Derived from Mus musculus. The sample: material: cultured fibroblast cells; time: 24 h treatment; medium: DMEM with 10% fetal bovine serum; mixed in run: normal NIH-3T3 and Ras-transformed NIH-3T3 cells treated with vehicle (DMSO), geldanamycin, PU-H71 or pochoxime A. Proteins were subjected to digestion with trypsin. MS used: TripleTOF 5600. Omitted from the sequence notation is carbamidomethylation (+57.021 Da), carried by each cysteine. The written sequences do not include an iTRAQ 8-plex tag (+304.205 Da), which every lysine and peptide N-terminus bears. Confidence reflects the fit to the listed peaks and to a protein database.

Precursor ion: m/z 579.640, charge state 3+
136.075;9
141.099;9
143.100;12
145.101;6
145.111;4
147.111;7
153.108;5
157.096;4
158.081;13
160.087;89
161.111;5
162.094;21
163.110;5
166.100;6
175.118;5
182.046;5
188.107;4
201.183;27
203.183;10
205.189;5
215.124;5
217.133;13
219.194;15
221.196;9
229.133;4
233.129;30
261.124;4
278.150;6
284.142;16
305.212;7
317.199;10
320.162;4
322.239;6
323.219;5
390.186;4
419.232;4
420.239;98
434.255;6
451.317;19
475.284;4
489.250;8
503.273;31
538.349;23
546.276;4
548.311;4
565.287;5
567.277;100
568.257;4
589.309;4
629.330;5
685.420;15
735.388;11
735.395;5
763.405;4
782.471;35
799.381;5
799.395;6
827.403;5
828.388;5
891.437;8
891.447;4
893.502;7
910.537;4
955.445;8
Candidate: DM(ox)PYQPFSK - firm
PTMs: oxidation on M2; Elemental formula: C65[13C]14H121N17[15N]2O22S; Intensity explained: 45%; Bonds covered: 7 of 8; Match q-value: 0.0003; Protein match: Eukaryotic translation initiation factor 3 subunit D (Eif3d, O70194); Neutral mass: 1735.898 Da; Residues whose order the peaks leave open: P3-Y4
Fragment matches: [(567.277, "b2+"), (420.239, "b1+"), (782.471, "y4+"), (503.273, "b2-CH4SO+"), (538.349, "y2+"), (451.317, "y1+"), (685.420, "y3+"), (136.075, "immonium Y"), (955.445, "b5+"), (893.502, "y5-NH3+"), (305.212, "cleaved tag"), (799.395, "a4+"), (827.403, "b4+"), (891.447, "b5-CH4SO+"), (910.537, "y5+")]